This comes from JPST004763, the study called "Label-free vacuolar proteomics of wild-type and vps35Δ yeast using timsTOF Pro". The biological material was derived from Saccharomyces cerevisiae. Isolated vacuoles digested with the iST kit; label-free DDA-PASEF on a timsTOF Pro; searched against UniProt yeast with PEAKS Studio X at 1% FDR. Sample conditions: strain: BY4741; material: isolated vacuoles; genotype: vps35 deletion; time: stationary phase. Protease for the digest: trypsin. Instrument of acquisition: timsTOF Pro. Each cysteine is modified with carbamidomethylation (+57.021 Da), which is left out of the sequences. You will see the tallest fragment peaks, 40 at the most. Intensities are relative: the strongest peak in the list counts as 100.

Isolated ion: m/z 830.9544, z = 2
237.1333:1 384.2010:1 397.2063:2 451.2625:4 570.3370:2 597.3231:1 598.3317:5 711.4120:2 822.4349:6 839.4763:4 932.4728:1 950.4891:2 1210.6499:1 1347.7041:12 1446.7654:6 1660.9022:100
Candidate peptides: {"TIVHFLQPQSISYK": "high, 99%"}
Modifications: none | Formula: C78H121N19O21 | Calculated mass: 1659.8984 Da | Precursor error: -2.5 ppm | Share of listed intensity explained: 99% | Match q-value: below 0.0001 | Measured neutral mass: 1659.894 Da
Assigned peaks: 384.2010 int VHF; 397.2063 y3; 451.2625 b4; 570.3370 a5; 597.3231 y5; 598.3317 b5; 711.4120 b6; 822.4349 y7; 839.4763 b7; 932.4728 y8-H2O; 950.4891 y8; 1210.6499 y10; 1347.7041 y11; 1446.7654 y12; 1660.9022 precursor